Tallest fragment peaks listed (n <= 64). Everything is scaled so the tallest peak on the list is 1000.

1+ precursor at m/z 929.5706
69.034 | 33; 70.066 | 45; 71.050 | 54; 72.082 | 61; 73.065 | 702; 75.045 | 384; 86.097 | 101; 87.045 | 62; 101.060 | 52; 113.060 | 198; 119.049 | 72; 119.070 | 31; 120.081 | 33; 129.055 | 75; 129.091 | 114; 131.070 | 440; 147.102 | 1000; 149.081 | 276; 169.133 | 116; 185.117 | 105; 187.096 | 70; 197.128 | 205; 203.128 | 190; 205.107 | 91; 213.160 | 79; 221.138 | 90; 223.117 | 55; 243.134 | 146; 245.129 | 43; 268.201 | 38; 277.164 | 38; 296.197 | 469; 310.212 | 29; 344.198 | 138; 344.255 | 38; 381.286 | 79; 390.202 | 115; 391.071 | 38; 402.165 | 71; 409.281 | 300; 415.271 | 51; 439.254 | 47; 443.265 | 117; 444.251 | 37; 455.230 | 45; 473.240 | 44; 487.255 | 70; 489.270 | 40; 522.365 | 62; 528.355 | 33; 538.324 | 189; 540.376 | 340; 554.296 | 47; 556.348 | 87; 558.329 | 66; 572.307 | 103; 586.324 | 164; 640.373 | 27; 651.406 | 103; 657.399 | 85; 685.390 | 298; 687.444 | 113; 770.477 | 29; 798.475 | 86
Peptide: IEFPVVLL
Match confidence: very strong, 99%
Close rivals: none found
Modified residues: none; Theoretical neutral mass: 928.5634 Da; Precursor error: -0.0 ppm; Share of listed intensity explained: 21%; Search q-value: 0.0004; Source protein: 3'-5' exoribonuclease 1 (ERI1, Q8IV48); Organism: Homo sapiens; Neutral mass: 928.563 Da
Annotation:
  344.255 y3
  540.376 y5
  687.444 y6
  243.134 b2
  390.202 b3
  487.255 b4
  586.324 b5
  685.390 b6
  798.475 b7
  558.329 a5
  657.399 a6
  770.477 a7
  70.066 Imm-P
  72.082 Imm-V
  86.097 Imm-L/I
  120.081 Imm-F

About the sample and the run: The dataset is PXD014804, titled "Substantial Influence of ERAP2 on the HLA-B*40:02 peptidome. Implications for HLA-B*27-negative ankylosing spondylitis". This one is from Homo sapiens. Sample conditions: strain: HMy2.C1R transfected with HLA-B*40:02; material: B lymphoblastoid cells; extract: HLA class I-bound peptides (W6/32 immunoaffinity, acid elution). Take into account that no protease digestion was applied to these peptides. Peptides were fragmented with HCD and the spectra were recorded on Q Exactive.